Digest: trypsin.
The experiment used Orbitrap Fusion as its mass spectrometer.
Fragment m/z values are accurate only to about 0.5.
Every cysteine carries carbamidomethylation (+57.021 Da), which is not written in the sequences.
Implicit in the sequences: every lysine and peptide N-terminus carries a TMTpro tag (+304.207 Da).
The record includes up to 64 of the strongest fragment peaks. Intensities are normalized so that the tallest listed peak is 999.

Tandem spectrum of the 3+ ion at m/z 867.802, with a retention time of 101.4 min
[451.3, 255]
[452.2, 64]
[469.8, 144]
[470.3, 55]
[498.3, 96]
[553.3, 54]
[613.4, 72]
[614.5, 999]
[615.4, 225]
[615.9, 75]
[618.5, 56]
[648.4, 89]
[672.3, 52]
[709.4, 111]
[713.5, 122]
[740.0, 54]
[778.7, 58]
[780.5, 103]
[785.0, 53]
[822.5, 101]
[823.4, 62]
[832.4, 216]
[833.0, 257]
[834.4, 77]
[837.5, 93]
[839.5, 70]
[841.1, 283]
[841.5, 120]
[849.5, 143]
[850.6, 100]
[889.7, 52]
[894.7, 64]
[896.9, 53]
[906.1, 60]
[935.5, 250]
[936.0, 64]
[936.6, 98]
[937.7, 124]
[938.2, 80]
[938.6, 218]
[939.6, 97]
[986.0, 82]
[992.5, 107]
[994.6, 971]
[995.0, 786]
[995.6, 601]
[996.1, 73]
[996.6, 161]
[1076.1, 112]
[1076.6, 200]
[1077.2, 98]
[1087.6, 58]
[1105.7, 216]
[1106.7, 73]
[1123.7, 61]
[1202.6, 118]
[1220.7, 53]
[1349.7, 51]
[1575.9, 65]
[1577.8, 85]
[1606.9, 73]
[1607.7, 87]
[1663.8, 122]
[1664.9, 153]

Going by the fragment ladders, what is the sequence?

A neutral mass of 2600.384 Da follows from the precursor at m/z 867.802 with charge 3+.

From a start of water plus a proton (19.018), the y ions read from the C-terminal end:
y1 451.3: +432.3 = K(+304.21)
y2 614.5: +163.2 = Y
y3 713.5: +99.0 = V
y4 841.5: +128.0 = Q
y5 938.6: +97.1 = P
y6 995.6: +57.0 = G
y7 1123.7: +128.1 = Q
From the end of the y ladder to the whole peptide (MH+): 1477.7 = a stretch of undetermined residues

From a start of one proton (1.007), the b ions read from the N-terminal end:
b(n) 709.4: +708.4 = a stretch of undetermined residues
b(n) 822.5: +113.1 = L/I
b(n) 935.5: +113.0 = L/I
b(n) 992.5: +57.0 = G
b(n) 1105.7: +113.2 = L/I
b(n) 1220.7: +115.0 = D
b(n) 1349.7: +129.0 = E
b(n) 1606.9: +257.2 = a gap that fits A + W, or C(+57.02) + P, or E + Q, or R + T (order open)
b(n) 1663.8: +56.9 = G

Across the two ladders, b 1349.7 to the complement of y 1123.7: 129.0 = E

These steps get as far as [gap 708.4]LLGLDEEQGPQVYK, leaving the gaps open. L = Leu or Ile.

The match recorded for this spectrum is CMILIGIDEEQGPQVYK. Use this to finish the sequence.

(tmtpro)-C(cam)MI weighs 708.362, for the gap of 708.4.
Calculated mass 2600.384 Da; observed 2600.384 Da.

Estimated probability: 0.99
Fragment ions: 451.3: y1; 452.2: y1 M+1; 469.8: y5 2+; 498.3: y6 2+; 614.5: y2; 615.4: y2 M+1; 709.4: b3; 713.5: y3; 822.5: b4; 832.4: b12 2+; 834.4: y12 2+; 841.5: y4; 935.5: b5; 936.0: b14-H2O 2+; 938.2: y14-H2O 2+; 938.6: y5; 939.6: y5 M+1; 992.5: b6; 994.6: b15 2+; 995.6: y6; 1076.1: b16 2+; 1087.6: b7-H2O; 1105.7: b7; 1123.7: y7; 1202.6: b8-H2O; 1220.7: b8; 1349.7: b9; 1606.9: b11; 1607.7: b11 M+1; 1663.8: b12; 1664.9: b12 M+1